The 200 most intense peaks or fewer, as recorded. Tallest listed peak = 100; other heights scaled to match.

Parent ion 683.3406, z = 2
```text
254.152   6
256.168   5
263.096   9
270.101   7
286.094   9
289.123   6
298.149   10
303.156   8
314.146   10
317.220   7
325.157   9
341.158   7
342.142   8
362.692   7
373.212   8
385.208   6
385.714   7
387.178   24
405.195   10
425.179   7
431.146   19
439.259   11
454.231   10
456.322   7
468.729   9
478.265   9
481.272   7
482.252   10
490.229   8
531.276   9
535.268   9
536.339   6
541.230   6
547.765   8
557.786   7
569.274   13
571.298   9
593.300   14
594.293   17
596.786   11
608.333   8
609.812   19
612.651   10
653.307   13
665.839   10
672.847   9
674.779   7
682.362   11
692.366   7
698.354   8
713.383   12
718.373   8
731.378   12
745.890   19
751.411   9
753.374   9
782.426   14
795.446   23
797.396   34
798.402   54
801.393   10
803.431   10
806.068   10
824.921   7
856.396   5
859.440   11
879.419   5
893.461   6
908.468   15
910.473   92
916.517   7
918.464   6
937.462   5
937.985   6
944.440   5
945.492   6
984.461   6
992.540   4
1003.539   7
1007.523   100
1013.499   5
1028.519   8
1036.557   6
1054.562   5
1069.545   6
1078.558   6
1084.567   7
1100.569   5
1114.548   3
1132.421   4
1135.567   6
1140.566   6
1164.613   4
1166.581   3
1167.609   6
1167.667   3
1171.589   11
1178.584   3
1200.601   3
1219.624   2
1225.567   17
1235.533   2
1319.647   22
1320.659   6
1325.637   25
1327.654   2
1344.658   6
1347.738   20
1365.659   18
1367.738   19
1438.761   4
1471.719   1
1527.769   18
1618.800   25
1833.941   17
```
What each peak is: y9-17^2 = 531.276 | y4 = 569.274 | y11-18^2 = 609.812 | y6 = 795.446 | b8 = 797.396 | y7 = 910.473 | y8 = 1007.523 | y9 = 1078.558
Suggested sequence: EASAPDLIMYQK, 0.90
Modifications: none; Formula: C60H96N14O20S; Mass error: +1.5 ppm; Intensity explained: 23%; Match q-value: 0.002; Taxon: Mus musculus; Observed mass: 1364.667 Da

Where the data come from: Origin (species): Mus musculus. Cleaved with trypsin. Spectrometer: timsTOF Pro. Multiply charged fragments may be listed at their singly charged m/z, since the data were charge-deconvoluted.